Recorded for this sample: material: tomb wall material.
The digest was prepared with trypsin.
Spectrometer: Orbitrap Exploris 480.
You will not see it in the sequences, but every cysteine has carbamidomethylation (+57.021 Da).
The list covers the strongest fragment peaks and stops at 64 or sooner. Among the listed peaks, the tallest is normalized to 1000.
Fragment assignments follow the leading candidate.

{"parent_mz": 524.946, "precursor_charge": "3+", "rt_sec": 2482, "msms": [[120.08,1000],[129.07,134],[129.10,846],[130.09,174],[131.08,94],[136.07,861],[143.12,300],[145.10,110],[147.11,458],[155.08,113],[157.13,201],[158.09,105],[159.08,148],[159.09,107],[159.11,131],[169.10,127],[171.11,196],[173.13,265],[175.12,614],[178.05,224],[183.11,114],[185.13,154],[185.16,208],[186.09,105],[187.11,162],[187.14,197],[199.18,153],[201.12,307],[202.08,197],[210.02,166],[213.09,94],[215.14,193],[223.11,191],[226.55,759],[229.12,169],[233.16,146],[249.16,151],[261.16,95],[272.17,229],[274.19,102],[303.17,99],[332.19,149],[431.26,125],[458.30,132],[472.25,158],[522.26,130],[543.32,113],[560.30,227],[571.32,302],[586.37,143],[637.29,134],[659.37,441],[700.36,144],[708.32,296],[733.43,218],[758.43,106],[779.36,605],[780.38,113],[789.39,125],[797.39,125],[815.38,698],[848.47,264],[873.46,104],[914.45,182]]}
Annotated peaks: 147.11 y1 +K, 332.19 y3 +GQ, 431.26 y4 +V, 560.30 y5 +E, 659.37 y6 +V, 758.43 y7 +V, 873.46 y8 +D, 472.25 b4, 571.32 b5 +V, 700.36 b6 +E, 815.38 b7 +D, 914.45 b8 +V, 129.10 y1-H2O, 130.09 y1-NH3, 120.08 b2-NH3^2, 543.32 a5
Proposed peptide: RVESVEDVVEVGQK - 0.99
Modifications: none; Molecular formula: C66H113N19O25; Calculated monoisotopic mass: 1571.8155 Da; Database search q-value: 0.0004; Observed mass: 1571.816 Da